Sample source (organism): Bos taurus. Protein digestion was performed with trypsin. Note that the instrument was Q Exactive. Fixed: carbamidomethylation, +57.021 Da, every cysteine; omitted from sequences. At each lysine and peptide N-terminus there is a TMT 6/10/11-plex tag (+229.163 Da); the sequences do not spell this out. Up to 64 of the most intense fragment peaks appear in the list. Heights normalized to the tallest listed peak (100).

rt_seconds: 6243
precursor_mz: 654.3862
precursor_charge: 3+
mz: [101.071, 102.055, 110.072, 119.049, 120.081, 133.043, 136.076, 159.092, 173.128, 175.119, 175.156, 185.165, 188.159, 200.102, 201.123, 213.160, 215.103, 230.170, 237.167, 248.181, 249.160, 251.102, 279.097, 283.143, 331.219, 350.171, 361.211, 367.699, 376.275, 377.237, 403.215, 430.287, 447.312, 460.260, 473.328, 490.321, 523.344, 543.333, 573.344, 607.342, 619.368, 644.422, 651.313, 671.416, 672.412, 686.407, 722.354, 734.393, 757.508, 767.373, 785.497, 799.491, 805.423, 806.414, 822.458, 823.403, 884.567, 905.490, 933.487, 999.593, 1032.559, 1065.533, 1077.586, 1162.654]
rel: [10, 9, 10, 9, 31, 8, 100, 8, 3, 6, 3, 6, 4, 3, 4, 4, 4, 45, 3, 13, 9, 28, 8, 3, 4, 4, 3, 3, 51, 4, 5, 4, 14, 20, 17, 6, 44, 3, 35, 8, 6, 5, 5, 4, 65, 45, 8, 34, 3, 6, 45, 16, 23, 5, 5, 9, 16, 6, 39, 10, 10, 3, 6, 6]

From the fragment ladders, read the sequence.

For the precursor at m/z 654.3862 in charge state 3+, the neutral mass is 1960.137 Da.

y fragments, read from the C-terminus, starting with one water and one proton (19.018):
y1 376.275: +357.257 = K(+229.16)
y2 523.344: +147.069 = F
y3 686.407: +163.063 = Y
y4 799.491: +113.084 = L/I
y6 1077.586: +278.095 = a gap that may be D + Y, or F + M, or M + M(+15.99) (this step gives no order)
Taking the last y ion from MH+ leaves 883.56 = a gap (residues unknown)

From a start of one proton (1.007), the b ions read from the N-terminal end:
b1 331.219: +330.212 = T with the terminal +229.16
b2 460.260: +129.041 = E
b3 573.344: +113.084 = L/I
b4 672.412: +99.068 = V
b5 785.497: +113.085 = L/I
b6 884.567: +99.070 = V
b7 999.593: +115.026 = perhaps D
b8 1162.654: +163.061 = Y

Partial sequence: TELVLV{115.026}YLYFK. Any L could be I.

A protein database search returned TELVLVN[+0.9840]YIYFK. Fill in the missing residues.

115.026 Da is N[+0.9840], whose residues add up to 115.027.
The whole peptide comes to 1960.133 Da, against 1960.137 measured.

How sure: very strong
Interpreted peaks:
* 102.055 = immonium E
* 120.081 = immonium F
* 136.076 = immonium Y
* 185.165 = internal LV-CO
* 213.160 = internal LV
* 215.103 = internal VN[+0.9840]
* 230.170 = cleaved tag
* 251.102 = internal N[+0.9840]Y-CO
* 279.097 = internal N[+0.9840]Y
* 331.219 = b1
* 376.275 = y1
* 460.260 = b2
* 523.344 = y2
* 573.344 = b3
* 672.412 = b4
* 686.407 = y3
* 785.497 = b5
* 799.491 = y4
* 884.567 = b6
* 999.593 = b7
* 1077.586 = y6
* 1162.654 = b8